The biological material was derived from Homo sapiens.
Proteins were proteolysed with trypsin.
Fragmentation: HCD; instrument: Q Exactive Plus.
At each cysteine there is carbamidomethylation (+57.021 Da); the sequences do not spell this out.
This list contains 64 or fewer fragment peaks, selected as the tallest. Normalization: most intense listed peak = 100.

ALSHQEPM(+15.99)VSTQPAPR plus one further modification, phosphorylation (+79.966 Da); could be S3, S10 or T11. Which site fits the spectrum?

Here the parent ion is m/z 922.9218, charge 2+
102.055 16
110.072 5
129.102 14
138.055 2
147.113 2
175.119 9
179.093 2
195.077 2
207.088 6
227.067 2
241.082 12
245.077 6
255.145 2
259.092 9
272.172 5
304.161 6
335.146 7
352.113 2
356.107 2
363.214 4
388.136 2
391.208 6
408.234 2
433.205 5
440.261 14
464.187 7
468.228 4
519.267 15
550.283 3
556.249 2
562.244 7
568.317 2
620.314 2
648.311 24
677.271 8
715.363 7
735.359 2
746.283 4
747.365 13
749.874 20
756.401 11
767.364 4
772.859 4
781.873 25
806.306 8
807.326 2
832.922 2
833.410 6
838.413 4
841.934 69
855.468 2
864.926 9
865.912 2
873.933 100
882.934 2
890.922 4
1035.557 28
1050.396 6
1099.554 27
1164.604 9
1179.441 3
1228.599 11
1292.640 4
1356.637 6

The site is S3, that is, ALS(+79.97)HQEPM(+15.99)VSTQPAPR. The evidence from y13 2+ at 747.365, y10 at 1099.554 and y11 at 1228.599 fits S3 and not S10. The ion evidence from y13 2+ at 747.365, y10 at 1099.554 and y11 at 1228.599 matches a modified S3 and not a modification on T11.

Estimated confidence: high, 99%
Annotation:
y1 175.119
y2 272.172
y4 440.261
y5 568.317
y7 756.401
y8 855.468
y10 1099.554
y10 2+ 550.283
y11 1228.599
y13 2+ 747.365
b6 746.283
y2-NH3 255.145
y10-CH4SO 1035.557
y11-CH4SO 1164.604
y13-CH4SO 2+ 715.363
y14-H3PO4 2+ 781.873
y15-H3PO4 2+ 838.413
b4-H3PO4 391.208
b5-H3PO4 519.267
b6-H3PO4 648.311
p-H3PO4 2+ 873.933
p-CH4SO 2+ 890.922
Imm-E 102.055
Imm-H 110.072